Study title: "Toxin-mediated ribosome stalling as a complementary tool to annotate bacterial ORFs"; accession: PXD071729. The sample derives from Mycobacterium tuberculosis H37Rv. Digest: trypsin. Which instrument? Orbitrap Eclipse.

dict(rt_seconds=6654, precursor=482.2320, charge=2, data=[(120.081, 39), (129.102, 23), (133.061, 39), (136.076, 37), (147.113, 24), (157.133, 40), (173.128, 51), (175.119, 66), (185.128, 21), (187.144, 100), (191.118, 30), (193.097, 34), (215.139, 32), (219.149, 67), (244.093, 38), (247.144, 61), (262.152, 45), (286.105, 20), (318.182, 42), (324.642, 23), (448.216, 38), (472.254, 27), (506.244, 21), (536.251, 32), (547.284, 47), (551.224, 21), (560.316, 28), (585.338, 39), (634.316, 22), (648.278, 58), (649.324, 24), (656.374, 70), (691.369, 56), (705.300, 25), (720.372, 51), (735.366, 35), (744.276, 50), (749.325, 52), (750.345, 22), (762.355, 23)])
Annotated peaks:
| m/z | ion |
|---|---|
| 175.119 | y1 +R |
| 536.251 | y4 +DM[+15.9949]V |
| 720.372 | y6 +AL |
| 244.093 | b2 +DQ |
| 472.254 | y4-CH4SO |
| 585.338 | y5-CH4SO |
| 656.374 | y6-CH4SO |
Best match: DQALDM[+15.9949]VR
Assignment confidence: fairly high
Alternative assignments: TITPSEC[+57.0215]R, very low
The fragments do not clearly separate these candidates.
Calculated mass: 962.4491 Da
Mass error: +0.3 ppm
Share of listed intensity explained: 21%
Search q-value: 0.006
Protein match: Protein translocase subunit SecA 1 (secA1, P9WGP5)
Location: 670-677
Species: Mycobacterium tuberculosis